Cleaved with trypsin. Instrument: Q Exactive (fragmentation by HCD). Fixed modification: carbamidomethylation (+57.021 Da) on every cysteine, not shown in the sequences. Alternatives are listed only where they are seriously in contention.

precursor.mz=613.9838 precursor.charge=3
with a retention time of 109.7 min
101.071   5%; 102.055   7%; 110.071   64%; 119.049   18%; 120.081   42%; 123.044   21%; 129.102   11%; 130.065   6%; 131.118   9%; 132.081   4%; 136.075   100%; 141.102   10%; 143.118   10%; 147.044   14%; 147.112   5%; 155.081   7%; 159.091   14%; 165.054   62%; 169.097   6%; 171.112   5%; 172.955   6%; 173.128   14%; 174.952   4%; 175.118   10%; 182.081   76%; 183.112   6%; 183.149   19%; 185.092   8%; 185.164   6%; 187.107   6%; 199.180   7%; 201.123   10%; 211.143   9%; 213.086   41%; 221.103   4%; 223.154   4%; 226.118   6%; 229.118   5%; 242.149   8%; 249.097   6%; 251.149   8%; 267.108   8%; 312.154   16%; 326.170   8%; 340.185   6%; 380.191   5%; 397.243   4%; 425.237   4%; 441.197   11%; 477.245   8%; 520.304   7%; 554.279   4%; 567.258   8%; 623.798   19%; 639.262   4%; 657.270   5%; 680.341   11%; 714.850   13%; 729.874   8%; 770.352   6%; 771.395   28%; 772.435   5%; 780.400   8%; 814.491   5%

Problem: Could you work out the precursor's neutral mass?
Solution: Multiplying (m/z − 1.00728) by 3 gives a neutral mass of 1838.930 Da.

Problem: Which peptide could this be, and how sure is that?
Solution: IPDVESEPIEHLVTVY (99%)

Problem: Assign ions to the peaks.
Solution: imm E 102.055 | imm H 110.071 | imm Y 136.075 | VT-28 internal 173.128 | y1 182.081 | VT-18 internal 183.112 | a2 183.149 | PD-28 internal 185.092 | VT internal 201.123 | b2 211.143 | PD internal 213.086 | HL-28 internal 223.154 | VE internal 229.118 | EH-18 internal 249.097 | HL internal 251.149 | EH internal 267.108 | PDV internal 312.154 | b3 326.170 | EPI internal 340.185 | IEH internal 380.191 | a4 397.243 | b4 425.237 | PDVE internal 441.197 | PIEH internal 477.245 | b5 554.279 | b11^2 623.798 | PDVESE internal 657.270 | b12^2 680.341 | b13^2 729.874 | b7 770.352 | b14-18^2 771.395 | b14^2 780.400

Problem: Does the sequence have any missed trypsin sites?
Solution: None.

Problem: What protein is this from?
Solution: Uncharacterized protein (Bm9044, A0A4E9FG25), residues 455 to 470; it is shared, with other genes numbering 3.

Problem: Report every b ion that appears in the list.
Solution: b2, b3, b4, b5, b7, b11, b12, b13 and b14.